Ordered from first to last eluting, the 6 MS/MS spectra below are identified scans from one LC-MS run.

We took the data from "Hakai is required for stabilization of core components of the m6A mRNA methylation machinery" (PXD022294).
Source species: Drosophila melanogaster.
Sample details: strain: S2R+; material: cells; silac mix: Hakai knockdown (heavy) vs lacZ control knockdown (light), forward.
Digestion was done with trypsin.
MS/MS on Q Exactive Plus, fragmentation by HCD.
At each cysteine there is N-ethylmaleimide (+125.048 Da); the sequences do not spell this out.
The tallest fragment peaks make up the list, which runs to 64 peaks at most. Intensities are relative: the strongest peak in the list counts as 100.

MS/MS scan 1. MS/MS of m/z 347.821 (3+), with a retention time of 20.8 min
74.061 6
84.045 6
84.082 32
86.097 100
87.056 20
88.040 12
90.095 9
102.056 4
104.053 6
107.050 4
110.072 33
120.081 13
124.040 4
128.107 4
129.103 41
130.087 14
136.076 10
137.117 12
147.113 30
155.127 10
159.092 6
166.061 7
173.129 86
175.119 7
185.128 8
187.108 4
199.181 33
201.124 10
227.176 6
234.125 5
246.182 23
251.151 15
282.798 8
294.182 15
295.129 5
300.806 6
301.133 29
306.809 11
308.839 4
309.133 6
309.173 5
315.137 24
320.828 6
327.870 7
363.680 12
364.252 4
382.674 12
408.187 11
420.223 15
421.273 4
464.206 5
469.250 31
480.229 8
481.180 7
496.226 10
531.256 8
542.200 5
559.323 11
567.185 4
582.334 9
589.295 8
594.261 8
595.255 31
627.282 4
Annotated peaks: 147.113: y1 +K, 74.061: y1 2+, 294.182: y2 +F, 627.282: y5 +DAM(+15.99), 382.674: y6 2+ +H, 464.206: y7 2+ +Y, 129.103: y1-H2O, 130.087: y1-NH3, 87.056: a1, 84.082: imm. K-NH3, 88.040: imm. D, 104.053: imm. M, 110.072: imm. H, 120.081: imm. F, 136.076: imm. Y
Proposed peptides:
  NYHDAM(+15.99)FK	99%
Mods: oxidation on M6
Molecular formula: C46H64N12O14S
Explained intensity: 28%
Observed mass: 1040.441 Da

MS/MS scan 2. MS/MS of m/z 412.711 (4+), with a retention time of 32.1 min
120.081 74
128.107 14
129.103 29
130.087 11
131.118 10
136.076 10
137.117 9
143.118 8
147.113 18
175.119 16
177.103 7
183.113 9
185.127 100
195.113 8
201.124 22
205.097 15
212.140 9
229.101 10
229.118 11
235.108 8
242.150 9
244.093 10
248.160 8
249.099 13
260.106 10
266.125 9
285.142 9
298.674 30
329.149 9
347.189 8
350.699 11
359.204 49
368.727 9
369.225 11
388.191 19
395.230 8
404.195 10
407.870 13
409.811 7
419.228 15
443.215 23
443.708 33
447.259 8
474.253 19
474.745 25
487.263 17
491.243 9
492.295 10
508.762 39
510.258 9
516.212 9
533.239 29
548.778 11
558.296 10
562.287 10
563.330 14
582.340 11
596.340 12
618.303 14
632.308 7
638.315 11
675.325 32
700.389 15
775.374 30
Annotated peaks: 147.113: y1 +K, 248.160: y2 +T, 395.230: y3 +F, 510.258: y4 +D, 638.315: y5 +Q, 775.374: y6 +H, 388.191: y6 2+, 508.762: y8 2+ +LQ, 558.296: y9 2+ +V, 404.195: b3 +KM(+15.99)Q, 533.239: b4 +E, 632.308: b5 +V, 129.103: y1-H2O, 130.087: y1-NH3, 443.215: y7-H2O 2+, 443.708: y7-NH3 2+, 212.140: b2-CH4SO, 516.212: b4-NH3, 120.081: imm. F
Proposed peptides:
  KM(+15.99)QEVLQHQDFTK	99%
Mods: oxidation on M2
Molecular formula: C71H114N20O23S
Explained intensity: 36%
Observed mass: 1646.815 Da

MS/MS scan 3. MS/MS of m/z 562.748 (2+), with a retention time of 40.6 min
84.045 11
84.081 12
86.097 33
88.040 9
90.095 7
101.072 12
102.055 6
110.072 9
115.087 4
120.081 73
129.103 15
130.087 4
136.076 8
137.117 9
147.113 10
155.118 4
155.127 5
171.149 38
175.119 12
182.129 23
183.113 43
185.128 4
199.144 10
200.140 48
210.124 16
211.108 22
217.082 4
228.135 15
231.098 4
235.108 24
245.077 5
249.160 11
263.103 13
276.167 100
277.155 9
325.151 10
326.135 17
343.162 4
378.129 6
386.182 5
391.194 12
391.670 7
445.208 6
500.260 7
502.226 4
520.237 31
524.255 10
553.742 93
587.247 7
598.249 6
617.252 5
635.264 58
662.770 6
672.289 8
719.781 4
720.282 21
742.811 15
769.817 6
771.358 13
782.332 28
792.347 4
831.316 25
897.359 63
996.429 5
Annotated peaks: 175.119: y1 +R, 276.167: y2 +T, 391.194: y3 +D, 520.237: y4 +E, 635.264: y5 +D, 782.332: y6 +F, 391.670: y6 2+, 897.359: y7 +D, 996.429: y8 +V, 228.135: b2 +QV, 343.162: b3 +D, 502.226: y4-H2O, 617.252: y5-H2O, 210.124: b2-H2O, 211.108: b2-NH3, 325.151: b3-H2O, 326.135: b3-NH3, 587.247: b5-H2O, 831.316: b7-H2O, 101.072: a1, 200.140: a2, 553.742: precursor-H2O 2+, 217.082: DT internal, 235.108: DF-CO internal, 245.077: DE internal, 263.103: DF internal, 378.129: DFD internal, 84.045: imm. E-H2O, 88.040: imm. D, 102.055: imm. E, 120.081: imm. F
Proposed peptides:
  QVDFDEDTR	99%
Mods: none
Molecular formula: C46H69N13O20
Explained intensity: 67%
Observed mass: 1123.481 Da

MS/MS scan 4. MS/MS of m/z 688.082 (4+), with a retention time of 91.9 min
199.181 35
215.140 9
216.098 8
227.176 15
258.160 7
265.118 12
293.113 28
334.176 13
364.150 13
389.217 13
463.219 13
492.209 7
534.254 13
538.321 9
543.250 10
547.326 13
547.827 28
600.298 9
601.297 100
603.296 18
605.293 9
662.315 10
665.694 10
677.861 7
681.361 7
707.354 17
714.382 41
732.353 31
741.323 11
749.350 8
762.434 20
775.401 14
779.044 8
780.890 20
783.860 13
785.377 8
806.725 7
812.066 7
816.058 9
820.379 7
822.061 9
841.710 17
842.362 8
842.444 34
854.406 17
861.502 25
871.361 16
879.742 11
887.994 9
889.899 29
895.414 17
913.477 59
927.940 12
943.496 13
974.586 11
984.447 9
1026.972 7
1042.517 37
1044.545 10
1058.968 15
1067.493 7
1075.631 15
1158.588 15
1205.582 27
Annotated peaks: 732.353: y6, 895.414: y7 +Y, 1058.968: y17 2+, 841.710: y20 3+ +YDK, 227.176: b2 +II, 707.354: b12 2+, 780.890: b13 2+ +F, 854.406: b14 2+ +M(+15.99), 927.940: b15 2+ +F, 600.298: y5-H2O, 1026.972: y17-CH4SO 2+, 199.181: a2
Proposed peptides:
  IIYDKPDARDPEFM(+15.99)FYNENEVK	90%
Mods: oxidation on M14
Molecular formula: C124H181N29O40S
Explained intensity: 20%
Observed mass: 2748.299 Da

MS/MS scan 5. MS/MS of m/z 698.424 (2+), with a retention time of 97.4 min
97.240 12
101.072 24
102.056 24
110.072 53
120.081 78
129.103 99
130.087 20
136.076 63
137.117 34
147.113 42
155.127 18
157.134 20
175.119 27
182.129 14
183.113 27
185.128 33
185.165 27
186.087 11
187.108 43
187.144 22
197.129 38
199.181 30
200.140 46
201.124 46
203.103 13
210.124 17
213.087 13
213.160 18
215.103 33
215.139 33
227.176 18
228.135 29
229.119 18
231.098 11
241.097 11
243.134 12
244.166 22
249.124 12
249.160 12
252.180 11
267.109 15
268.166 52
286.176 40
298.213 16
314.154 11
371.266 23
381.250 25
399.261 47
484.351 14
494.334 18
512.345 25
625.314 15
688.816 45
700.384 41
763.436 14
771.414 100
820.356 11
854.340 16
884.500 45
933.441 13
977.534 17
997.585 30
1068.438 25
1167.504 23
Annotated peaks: 147.113: y1 +K, 771.414: y6, 884.500: y7 +L, 997.585: y8 +L, 215.139: b2 +LT, 286.176: b3 +A, 399.261: b4 +L, 512.345: b5 +L, 129.103: y1-H2O, 130.087: y1-NH3, 197.129: b2-H2O, 268.166: b3-H2O, 381.250: b4-H2O, 494.334: b5-H2O, 187.144: a2, 371.266: a4, 484.351: a5, 298.213: ALL internal, 625.314: PYNHI internal, 110.072: imm. H, 136.076: imm. Y
Proposed peptides:
  LTALLLPYNHIK	99%
Mods: none
Molecular formula: C67H110N16O16
Explained intensity: 45%
Observed mass: 1394.833 Da

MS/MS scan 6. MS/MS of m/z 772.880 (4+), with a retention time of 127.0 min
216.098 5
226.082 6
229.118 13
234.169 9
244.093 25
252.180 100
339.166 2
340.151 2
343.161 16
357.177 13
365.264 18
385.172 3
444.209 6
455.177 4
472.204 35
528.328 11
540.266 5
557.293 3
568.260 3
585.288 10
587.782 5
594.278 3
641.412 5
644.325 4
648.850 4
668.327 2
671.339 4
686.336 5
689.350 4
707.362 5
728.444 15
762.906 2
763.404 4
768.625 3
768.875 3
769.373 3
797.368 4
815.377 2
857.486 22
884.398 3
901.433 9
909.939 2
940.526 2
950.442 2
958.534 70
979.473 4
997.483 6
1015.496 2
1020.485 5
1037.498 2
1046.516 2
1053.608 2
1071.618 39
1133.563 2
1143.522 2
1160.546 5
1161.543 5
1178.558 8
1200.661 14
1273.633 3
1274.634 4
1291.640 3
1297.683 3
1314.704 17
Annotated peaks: 1020.485: y9, 1133.563: y10 +L, 671.339: y12 2+ +AH, 901.433: y16 2+, 1037.498: b9, 587.782: b10 2+ +H, 644.325: b11 2+ +L, 909.939: b16 2+, 768.625: precursor-NH3 4+, 768.875: precursor-NH3 4+ M+1
Proposed peptides:
  KMDEYVASLHLPTFDAHLTELSDEQAK	90%
Mods: none
Molecular formula: C136H210N34O46S
Explained intensity: 7%
Observed mass: 3087.491 Da